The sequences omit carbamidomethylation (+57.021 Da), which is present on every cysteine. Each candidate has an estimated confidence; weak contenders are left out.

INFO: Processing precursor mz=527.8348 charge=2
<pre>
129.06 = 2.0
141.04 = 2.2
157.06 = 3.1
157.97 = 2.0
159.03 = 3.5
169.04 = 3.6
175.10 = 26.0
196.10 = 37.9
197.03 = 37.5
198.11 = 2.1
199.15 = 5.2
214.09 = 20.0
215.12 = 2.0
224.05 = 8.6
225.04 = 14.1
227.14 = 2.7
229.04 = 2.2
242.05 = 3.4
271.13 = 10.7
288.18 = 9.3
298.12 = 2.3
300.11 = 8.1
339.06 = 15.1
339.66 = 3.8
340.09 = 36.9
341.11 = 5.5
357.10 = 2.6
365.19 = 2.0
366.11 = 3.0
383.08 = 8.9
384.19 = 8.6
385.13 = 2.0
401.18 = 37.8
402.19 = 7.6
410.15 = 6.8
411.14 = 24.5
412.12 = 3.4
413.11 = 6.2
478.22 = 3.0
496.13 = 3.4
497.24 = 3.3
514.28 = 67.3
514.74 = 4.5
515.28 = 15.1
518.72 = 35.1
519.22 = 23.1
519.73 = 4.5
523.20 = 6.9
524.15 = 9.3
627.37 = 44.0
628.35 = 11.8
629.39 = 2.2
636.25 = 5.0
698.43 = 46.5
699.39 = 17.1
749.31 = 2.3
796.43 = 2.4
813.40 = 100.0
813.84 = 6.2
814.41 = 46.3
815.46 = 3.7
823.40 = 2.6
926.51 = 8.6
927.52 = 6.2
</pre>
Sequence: QLDALILLR, high, 99%
Molecular formula: C48H87N13O13; Monoisotopic mass: 1053.6546 Da; Bonds covered: 8 of 8; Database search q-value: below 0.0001; Protein: Glucose-1-phosphate thymidyltransferase (Tery_1537, Q115K6); Protein positions: 126-134; Order not fixed by the main ion series: none
Identified fragments: y1-H2O+ at 157.06 | y1+ at 175.10 | a2+ at 214.09 | b2-H2O+ at 224.05 | b2-NH3+ at 225.04 | b2+ at 242.05 | y2-NH3+ at 271.13 | y2+ at 288.18 | b3-H2O+ at 339.06 | b3-NH3+ at 340.09 | b3+ at 357.10 | y3+ at 401.18 | y3+ M+1 at 402.19 | b4-H2O+ at 410.15 | b4-NH3+ at 411.14 | b4-NH3+ M+1 at 412.12 | y4+ at 514.28 | p-H2O++ at 518.72 | b5-H2O+ at 523.20 | b5-NH3+ at 524.15 | y5+ at 627.37 | y5+ M+1 at 628.35 | b6-H2O+ at 636.25 | y6+ at 698.43 | y6+ M+1 at 699.39 | b7-H2O+ at 749.31 | y7-NH3+ at 796.43 | y7+ at 813.40 | y8+ at 926.51 | y8+ M+1 at 927.52

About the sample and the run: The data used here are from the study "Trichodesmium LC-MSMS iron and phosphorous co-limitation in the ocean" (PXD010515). The sample was taken from Trichodesmium erythraeum IMS101. Sample details: strain: IMS101. Digest: trypsin. Acquisition was done on Orbitrap Fusion. Fragment masses are of low resolution, good to about 0.5 m/z.